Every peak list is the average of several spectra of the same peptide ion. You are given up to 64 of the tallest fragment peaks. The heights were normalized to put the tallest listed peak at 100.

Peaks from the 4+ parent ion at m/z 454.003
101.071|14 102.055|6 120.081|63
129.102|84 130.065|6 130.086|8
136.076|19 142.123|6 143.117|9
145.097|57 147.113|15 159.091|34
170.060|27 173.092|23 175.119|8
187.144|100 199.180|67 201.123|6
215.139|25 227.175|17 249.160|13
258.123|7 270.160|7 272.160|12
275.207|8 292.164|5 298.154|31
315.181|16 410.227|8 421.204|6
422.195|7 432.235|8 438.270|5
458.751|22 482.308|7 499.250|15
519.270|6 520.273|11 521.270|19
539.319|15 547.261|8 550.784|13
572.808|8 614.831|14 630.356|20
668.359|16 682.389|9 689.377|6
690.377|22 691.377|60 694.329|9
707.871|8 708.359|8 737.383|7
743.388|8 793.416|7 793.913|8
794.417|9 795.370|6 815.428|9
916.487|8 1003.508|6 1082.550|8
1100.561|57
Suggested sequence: IITAWKPSTFETYKK
Reliability: 0.99
Other possibilities: nothing close
Theoretical neutral mass: 1811.9822 Da; Intensity explained: 44%; Bond coverage: 12 of 14
Peak identities:
mz,ion
147.11,y1
275.21,y2
438.27,y3
539.32,y4
270.16,y4^2
668.36,y5
815.43,y6
1003.51,y8
1100.56,y9
550.78,y9^2
614.83,y10^2
410.23,y10^3
707.87,y11^2
743.39,y12^2
793.91,y13^2
227.18,b2
129.10,y1-H2O
130.09,y1-NH3
1082.55,y9-H2O
199.18,a2
102.06,imm. E
120.08,imm. F
136.08,imm. Y
159.09,imm. W
794.42,y13^2 iso1

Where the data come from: Organism of origin: Escherichia coli. Fragmentation method: HCD.